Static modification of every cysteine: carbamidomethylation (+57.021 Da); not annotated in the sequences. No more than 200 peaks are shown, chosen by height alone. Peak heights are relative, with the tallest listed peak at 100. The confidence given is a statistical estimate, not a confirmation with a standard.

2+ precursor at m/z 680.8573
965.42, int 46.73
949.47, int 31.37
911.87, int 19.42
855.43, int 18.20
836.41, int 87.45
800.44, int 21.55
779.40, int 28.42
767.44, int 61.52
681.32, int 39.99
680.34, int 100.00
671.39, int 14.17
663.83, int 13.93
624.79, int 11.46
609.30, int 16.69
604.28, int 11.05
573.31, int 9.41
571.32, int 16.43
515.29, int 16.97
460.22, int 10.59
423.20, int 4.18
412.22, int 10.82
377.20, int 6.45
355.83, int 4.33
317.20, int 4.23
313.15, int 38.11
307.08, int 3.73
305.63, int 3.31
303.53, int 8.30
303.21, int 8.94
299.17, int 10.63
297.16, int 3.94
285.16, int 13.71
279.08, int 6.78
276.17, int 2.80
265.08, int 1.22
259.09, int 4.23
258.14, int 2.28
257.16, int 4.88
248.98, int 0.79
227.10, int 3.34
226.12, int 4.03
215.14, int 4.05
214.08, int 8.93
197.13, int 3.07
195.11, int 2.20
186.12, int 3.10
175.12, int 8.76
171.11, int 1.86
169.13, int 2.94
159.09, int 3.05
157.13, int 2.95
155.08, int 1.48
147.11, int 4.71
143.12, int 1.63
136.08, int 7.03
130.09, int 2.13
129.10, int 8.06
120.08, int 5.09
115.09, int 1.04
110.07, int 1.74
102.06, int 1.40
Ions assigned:
| m/z | ion |
|---|---|
| 836.41 | y8 |
| 313.15 | b3 |
| 285.16 | a3 |
| 412.22 | b4 |
| 460.22 | int PGAAY |
| 214.08 | b2 |
| 129.10 | y1-H2O |
| 136.08 | Y immonium |
| 377.20 | y3 |
| 147.11 | y1 |
| 226.12 | int PGA |
| 297.16 | int PGAA |
| 258.14 | y2-H2O |
| 130.09 | y1-NH3 |
| 102.06 | E immonium |
Sequence: (fo)-ANVVLPGAAYTEK
Conf.: fairly confident, 90%
Calculated mass: 1359.7034 Da | Intensity explained: 26% | Observed mass: 1359.700 Da

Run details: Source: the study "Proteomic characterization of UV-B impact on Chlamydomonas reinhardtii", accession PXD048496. Taxonomy: Chlamydomonas reinhardtii. The sample: material: cells, membrane-enriched pellet; treatment: control (UV-B blocked); time: 16 h; medium: High Salt Medium. Protein digestion was performed with trypsin. The instrument was Q Exactive HF.